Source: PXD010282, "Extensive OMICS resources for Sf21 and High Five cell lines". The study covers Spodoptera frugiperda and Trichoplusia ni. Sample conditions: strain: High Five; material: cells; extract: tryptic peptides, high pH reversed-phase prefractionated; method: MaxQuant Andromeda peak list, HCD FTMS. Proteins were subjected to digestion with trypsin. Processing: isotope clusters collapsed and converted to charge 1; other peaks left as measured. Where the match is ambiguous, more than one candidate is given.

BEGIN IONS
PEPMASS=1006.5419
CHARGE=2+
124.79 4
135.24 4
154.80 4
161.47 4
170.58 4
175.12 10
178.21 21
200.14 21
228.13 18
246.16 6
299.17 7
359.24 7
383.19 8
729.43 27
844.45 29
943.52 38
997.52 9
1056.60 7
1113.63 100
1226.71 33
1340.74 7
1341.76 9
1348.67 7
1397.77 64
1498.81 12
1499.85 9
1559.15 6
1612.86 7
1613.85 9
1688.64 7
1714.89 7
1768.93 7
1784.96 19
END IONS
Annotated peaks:
175.12	y1
200.14	a2
228.13	b2
246.16	y2
299.17	b3
359.24	y3
383.19	b4-NH3
729.43	y6
844.45	y7
943.52	y8
997.52	prec-H2O++
1056.60	y9
1113.63	y10
1226.71	y11
1340.74	y12
1397.77	y13
1498.81	y14
1612.86	y15
1784.96	y17
Candidate: QVATNTGNLGLVDQEILAR
Chance of being right: 99%
Modified residues: none | Calculated mass: 2011.0698 Da | Stretches of unproven order: Q1-V2, Q14-I16